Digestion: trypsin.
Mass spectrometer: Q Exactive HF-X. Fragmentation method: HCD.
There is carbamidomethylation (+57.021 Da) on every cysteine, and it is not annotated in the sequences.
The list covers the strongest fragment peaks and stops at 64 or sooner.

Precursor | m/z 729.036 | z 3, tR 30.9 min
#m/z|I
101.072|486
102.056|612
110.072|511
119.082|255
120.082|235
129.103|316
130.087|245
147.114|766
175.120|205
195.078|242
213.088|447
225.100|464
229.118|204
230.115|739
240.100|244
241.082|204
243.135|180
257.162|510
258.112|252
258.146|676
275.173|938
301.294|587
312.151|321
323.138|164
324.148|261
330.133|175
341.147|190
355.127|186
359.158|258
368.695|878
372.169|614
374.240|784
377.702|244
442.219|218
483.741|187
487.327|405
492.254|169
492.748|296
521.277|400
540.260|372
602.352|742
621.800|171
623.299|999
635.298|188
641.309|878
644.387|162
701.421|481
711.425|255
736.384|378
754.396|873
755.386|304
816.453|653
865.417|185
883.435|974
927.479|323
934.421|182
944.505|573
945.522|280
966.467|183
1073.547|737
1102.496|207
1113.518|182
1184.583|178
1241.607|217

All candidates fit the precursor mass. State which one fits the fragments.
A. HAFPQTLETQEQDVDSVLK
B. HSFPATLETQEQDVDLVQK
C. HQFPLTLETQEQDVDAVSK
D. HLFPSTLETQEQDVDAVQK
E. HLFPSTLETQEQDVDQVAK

Candidate B.

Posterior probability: 0.99
Fragment ions:
m/z 101.072: immonium Q
m/z 102.056: immonium E
m/z 110.072: immonium H
m/z 120.082: immonium F
m/z 129.103: y1-H2O
m/z 130.087: y1-NH3
m/z 147.114: y1
m/z 225.100: b2
m/z 229.118: internal DL
m/z 230.115: internal TQ
m/z 240.100: internal QE-H2O
m/z 243.135: internal LE
m/z 257.162: y2-H2O
m/z 258.112: internal QE
m/z 258.146: y2-NH3
m/z 275.173: y2
m/z 312.151: b6-H2O++
m/z 330.133: internal DVD
m/z 341.147: internal ETQ-H2O
m/z 359.158: internal ETQ
m/z 368.695: b7-H2O++
m/z 372.169: b3
m/z 374.240: y3
m/z 377.702: b7++
m/z 442.219: b8++
m/z 483.741: b9-H2O++
m/z 487.327: y4
m/z 492.748: b9++
m/z 540.260: b5
m/z 602.352: y5
m/z 623.299: b6-H2O
m/z 641.309: b6
m/z 701.421: y6
m/z 736.384: b7-H2O
m/z 754.396: b7
m/z 816.453: y7
m/z 865.417: b8-H2O
m/z 883.435: b8
m/z 927.479: y8-NH3
m/z 944.505: y8
m/z 966.467: b9-H2O
m/z 1073.547: y9
m/z 1184.583: y10-NH3
m/z 1241.607: b11